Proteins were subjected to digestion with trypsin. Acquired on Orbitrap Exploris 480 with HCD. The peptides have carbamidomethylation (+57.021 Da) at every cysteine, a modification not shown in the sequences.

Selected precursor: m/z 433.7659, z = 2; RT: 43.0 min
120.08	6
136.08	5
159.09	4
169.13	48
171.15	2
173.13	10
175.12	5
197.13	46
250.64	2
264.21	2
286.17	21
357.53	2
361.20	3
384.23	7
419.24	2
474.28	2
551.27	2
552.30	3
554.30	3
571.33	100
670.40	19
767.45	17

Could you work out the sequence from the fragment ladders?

The neutral mass of the precursor (m/z 433.7659, 2+) is 865.517 Da.

We read the y series from the C-terminus, starting from water plus a proton (19.018):
y1 175.12: +156.10 = R
y2 361.20: +186.08 = W
y3 474.28: +113.08 = L/I
y4 571.33: +97.05 = P
y5 670.40: +99.07 = V
y6 767.45: +97.05 = P
The gap from the last y ion to the whole peptide (MH+) is 99.07, which corresponds to V

For the matched peptide, VPVPLWR, the calculated mass is 865.517 Da. Telling L from I takes more than these masses.

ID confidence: 99%
What each peak is: 159.09 is W immonium, 169.13 is a2, 175.12 is y1, 197.13 is b2, 286.17 is y4(2+), 361.20 is y2, 384.23 is y6(2+), 474.28 is y3, 554.30 is y4-17, 571.33 is y4, 670.40 is y5, 767.45 is y6